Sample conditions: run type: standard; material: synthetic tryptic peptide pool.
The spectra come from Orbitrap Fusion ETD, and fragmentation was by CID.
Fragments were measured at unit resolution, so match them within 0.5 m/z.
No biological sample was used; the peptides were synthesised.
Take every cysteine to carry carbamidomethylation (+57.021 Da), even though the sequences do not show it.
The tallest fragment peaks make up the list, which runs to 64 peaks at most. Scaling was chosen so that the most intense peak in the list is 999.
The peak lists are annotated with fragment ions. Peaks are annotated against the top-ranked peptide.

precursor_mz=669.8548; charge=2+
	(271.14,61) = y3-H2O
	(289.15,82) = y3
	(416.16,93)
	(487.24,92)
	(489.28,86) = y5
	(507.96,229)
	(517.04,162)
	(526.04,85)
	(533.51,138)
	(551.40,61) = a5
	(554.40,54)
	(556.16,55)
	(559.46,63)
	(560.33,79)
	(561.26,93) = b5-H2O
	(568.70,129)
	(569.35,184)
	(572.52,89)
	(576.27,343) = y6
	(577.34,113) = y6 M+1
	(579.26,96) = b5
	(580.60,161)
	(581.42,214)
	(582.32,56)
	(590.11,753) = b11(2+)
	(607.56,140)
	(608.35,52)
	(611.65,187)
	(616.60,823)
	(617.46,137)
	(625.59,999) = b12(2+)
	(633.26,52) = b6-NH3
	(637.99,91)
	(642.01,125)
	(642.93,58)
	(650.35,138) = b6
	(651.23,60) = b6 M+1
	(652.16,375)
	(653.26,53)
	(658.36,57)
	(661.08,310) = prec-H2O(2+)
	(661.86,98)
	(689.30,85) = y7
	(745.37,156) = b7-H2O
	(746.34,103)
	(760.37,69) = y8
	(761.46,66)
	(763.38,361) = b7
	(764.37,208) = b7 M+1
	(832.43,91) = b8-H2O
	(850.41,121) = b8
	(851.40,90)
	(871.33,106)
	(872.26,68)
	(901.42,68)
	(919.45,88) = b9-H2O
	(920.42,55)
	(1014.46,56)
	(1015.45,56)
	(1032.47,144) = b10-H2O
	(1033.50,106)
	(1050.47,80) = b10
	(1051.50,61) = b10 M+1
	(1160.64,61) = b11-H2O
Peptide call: EQHLAALSSLQAA
Estimated probability: 99%
Elemental formula: C57H95N17O20
Theoretical neutral mass: 1337.6939 Da
Error: +0.8 ppm
Explained intensity: 50%
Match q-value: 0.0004
Neutral mass: 1337.695 Da
Cleavage: one end was not made by the enzyme
Order taken from the database: E1-A5, S9-L10